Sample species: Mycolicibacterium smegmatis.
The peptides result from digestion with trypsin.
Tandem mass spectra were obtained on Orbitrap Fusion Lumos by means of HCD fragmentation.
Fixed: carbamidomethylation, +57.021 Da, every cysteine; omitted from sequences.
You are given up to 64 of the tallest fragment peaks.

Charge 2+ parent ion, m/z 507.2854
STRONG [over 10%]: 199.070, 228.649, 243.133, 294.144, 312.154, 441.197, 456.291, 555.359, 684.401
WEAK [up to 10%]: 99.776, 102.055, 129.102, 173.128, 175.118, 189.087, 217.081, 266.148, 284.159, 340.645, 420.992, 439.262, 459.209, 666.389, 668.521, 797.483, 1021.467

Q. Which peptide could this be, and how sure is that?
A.
* ESIEVPAIR: confident

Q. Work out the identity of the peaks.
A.
175.12: y1 +R
456.29: y4 +PAI
228.65: y4(2+)
555.36: y5 +V
684.40: y6 +E
797.48: y7 +I
217.08: b2 +ES
459.21: b4 +IE
439.26: y4-NH3
666.39: y6-H2O
199.07: b2-H2O
312.15: b3-H2O
441.20: b4-H2O
102.06: a1
189.09: a2
243.13: IE internal